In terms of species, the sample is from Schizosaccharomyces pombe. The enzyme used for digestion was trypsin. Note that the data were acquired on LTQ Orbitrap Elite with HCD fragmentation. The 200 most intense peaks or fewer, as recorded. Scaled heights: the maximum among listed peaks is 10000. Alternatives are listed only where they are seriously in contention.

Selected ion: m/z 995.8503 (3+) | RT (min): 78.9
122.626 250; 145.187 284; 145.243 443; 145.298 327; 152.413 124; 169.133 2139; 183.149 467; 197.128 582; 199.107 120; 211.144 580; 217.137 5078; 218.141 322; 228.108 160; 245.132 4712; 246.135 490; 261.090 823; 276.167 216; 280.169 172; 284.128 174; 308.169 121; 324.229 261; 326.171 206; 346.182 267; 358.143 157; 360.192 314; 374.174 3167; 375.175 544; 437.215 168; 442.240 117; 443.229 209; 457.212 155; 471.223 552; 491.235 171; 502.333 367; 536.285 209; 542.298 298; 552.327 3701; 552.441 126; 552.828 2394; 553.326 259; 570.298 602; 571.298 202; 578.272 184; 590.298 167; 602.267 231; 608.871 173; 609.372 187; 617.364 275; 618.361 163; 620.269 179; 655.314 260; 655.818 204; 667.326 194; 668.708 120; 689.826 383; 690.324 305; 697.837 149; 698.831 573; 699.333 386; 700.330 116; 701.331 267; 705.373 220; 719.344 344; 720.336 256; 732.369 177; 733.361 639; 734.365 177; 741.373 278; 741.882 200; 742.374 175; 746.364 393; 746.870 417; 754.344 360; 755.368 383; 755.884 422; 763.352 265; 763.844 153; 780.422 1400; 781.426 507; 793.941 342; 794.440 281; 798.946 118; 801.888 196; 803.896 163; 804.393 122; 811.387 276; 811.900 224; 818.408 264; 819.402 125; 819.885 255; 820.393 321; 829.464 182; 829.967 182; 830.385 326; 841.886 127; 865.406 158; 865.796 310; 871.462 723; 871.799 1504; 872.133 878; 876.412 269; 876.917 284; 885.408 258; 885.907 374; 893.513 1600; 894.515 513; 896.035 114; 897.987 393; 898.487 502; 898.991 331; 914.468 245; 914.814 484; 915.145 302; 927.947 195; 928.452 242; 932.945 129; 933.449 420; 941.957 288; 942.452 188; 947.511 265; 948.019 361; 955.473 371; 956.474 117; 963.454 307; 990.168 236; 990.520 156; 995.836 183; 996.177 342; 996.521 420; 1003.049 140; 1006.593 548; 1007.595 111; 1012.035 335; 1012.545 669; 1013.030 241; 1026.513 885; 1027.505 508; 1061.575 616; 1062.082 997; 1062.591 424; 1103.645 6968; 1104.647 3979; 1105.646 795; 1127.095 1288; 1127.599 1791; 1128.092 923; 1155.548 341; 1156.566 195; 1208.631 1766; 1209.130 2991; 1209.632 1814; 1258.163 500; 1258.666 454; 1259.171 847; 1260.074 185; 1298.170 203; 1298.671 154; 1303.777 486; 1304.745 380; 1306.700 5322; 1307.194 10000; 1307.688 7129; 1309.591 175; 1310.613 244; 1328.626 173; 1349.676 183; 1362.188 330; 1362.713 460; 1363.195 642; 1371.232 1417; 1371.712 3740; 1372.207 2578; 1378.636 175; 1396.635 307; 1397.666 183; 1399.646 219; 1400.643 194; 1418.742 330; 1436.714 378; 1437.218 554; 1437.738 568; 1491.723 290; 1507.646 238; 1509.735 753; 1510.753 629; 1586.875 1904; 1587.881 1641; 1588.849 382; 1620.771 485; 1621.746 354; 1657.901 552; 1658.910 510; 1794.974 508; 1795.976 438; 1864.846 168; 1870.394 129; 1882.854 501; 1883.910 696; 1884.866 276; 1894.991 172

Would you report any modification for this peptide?
No, there is none to report.

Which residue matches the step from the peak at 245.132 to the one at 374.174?
Here the gap is 129.042, a match for glutamate (E) with its residue mass of 129.043.

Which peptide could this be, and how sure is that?
LMEPVYMVEVHAPADSLPIIYDLLTR - 0.99

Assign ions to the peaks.
internal PV-CO 169.133 | internal LP-CO 183.149 | internal PV 197.128 | internal LP 211.144 | a2 217.137 | a2 isotope 218.141 | b2 245.132 | b2 isotope 246.135 | internal ME 261.090 | y2 276.167 | internal VHA 308.169 | internal LPI 324.229 | internal EPV 326.171 | a3 346.182 | internal MEP 358.143 | internal PVY 360.192 | b3 374.174 | b3 isotope 375.175 | internal EVHA 437.215 | a4 443.229 | internal MEPV 457.212 | b4 471.223 | y4 502.333 | a5 542.298 | y9++ 552.327 | y9++ isotope 552.828 | y9++ 2nd isotope 553.326 | b5 570.298 | b5 isotope 571.298 | internal PVYMV 590.298 | y10++ 608.871 | y10++ isotope 609.372 | y5 617.364 | internal PVYMVE 719.344 | b6 733.361 | b6 isotope 734.365 | y6 780.422 | y6 isotope 781.426 | y14++ 793.941 | y14++ isotope 794.440 | y15++ 829.464 | y15++ isotope 829.967 | b15++ 841.886 | y23+++ 871.462 | y23+++ isotope 871.799 | y23+++ 2nd isotope 872.133 | b16-H2O++ 876.412 | b16-H2O++ isotope 876.917 | b16++ 885.408 | b16++ isotope 885.907 | y7 893.513 | y7 isotope 894.515 | y16++ 897.987 | y16++ isotope 898.487 | y16++ 2nd isotope 898.991 | b17-H2O++ 932.945 | b17++ 941.957 | b17++ isotope 942.452 | y17++ 947.511 | y17++ isotope 948.019 | b8 963.454 | prec-NH3+++ 990.168 | y18-H2O++ 1003.049 | y8 1006.593 | y8 isotope 1007.595 | y18++ 1012.035 | y18++ isotope 1012.545 | y19++ 1061.575 | y19++ isotope 1062.082 | y19++ 2nd isotope 1062.591 | y9 1103.645 | y9 isotope 1104.647 | y9 2nd isotope 1105.646 | y20++ 1127.095 | y20++ isotope 1127.599 | y20++ 2nd isotope 1128.092 | y21++ 1208.631 | y21++ isotope 1209.130 | y21++ 2nd isotope 1209.632 | y22++ 1258.163 | y22++ isotope 1258.666 | y22++ 2nd isotope 1259.171 | y23-NH3++ 1298.170 | y23-NH3++ isotope 1298.671 | y11 1303.777 | y23++ 1306.700 | y23++ isotope 1307.194 | y23++ 2nd isotope 1307.688 | b11-H2O 1310.613 | b11 1328.626 | y24-H2O++ 1362.188 | y24-NH3++ 1362.713 | y24++ 1371.232 | b12 1399.646 | b12 isotope 1400.643 | y25++ 1436.714 | y25++ isotope 1437.218 | y14 1586.875 | y14 isotope 1587.881 | y15 1657.901 | y15 isotope 1658.910 | y16 1794.974 | y16 isotope 1795.976